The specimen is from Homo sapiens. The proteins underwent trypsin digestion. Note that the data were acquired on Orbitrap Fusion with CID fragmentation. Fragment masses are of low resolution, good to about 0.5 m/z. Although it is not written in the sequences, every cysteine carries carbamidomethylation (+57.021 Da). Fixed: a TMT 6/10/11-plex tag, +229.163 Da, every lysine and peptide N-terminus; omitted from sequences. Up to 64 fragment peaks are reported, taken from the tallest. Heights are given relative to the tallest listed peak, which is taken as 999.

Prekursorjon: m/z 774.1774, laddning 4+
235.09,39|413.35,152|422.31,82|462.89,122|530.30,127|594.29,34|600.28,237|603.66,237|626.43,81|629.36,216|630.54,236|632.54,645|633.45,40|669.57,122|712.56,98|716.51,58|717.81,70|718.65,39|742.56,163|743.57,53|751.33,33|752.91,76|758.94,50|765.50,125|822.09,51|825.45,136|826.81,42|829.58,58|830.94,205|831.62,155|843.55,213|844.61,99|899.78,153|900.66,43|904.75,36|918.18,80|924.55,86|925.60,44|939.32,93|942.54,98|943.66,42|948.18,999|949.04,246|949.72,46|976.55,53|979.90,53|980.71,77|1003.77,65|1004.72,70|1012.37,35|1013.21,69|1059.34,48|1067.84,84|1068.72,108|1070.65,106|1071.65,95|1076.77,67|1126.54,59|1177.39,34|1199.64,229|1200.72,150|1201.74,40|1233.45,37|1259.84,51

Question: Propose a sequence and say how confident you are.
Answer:
- TQAVLTVQEPHDGTQPWFISKPR, 0.99

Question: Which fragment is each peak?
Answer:
  716.51 y4
  829.58 y5
  976.55 y6
  1259.84 y8
  630.54 y8++
  830.94 y12++
  899.78 y13++
  948.18 y14++
  632.54 y14+++
  1076.77 y16++
  1126.54 y17++
  530.30 b3
  742.56 b5
  843.55 b6
  422.31 b6++
  942.54 b7
  1070.65 b8
  1199.64 b9
  918.18 b15++
  825.45 b6-H2O
  924.55 b7-H2O
  600.28 y13+++ or b9++
  629.36 b4 or y3
  743.57 b5 iso1
  844.61 b6 iso1
  943.66 b7 iso1
  1200.72 b9 iso1

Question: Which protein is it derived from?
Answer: Myosin light chain kinase, smooth muscle (MYLK, Q15746), residues 706 to 728.

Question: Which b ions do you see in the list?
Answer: b3, b5, b6, b7, b8, b9 and b15.

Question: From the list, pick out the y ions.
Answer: y4, y5, y6, y8, y12, y13, y14, y16 and y17.